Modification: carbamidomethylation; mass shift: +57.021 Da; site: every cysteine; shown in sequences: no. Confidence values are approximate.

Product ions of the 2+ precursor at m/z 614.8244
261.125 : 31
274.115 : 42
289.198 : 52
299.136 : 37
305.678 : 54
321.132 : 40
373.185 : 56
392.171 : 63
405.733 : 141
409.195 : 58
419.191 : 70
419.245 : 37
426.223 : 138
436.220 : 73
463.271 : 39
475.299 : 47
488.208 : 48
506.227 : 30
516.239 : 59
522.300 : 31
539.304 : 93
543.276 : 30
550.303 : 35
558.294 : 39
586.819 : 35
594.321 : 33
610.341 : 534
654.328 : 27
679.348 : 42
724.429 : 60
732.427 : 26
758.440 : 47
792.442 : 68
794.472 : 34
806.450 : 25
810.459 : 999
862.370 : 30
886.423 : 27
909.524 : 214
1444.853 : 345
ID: GDFVSLALHNR
Probability correct: 0.99
Mods: none
Elemental formula: C54H85N17O16
Calculated monoisotopic mass: 1227.6360 Da
Mass error: -1.4 ppm
Explained intensity: 63%
Bond coverage: 6 of 10
Species: Mus musculus
Residues the ladder does not order: G1-F3, H9-R11
Annotated peaks:
y5 2+	305.678
y7 2+	405.733
y3-NH3	409.195
b4	419.191
y3	426.223
b5-H2O	488.208
b5	506.227
y4	539.304
y5	610.341
y7-H2O	792.442
y7	810.459
y8	909.524

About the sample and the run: Sample: Mus musculus. Digestion of the proteins employed trypsin. Data were collected on timsTOF Pro. Processing: isotope clusters collapsed and converted to charge 1; other peaks left as measured.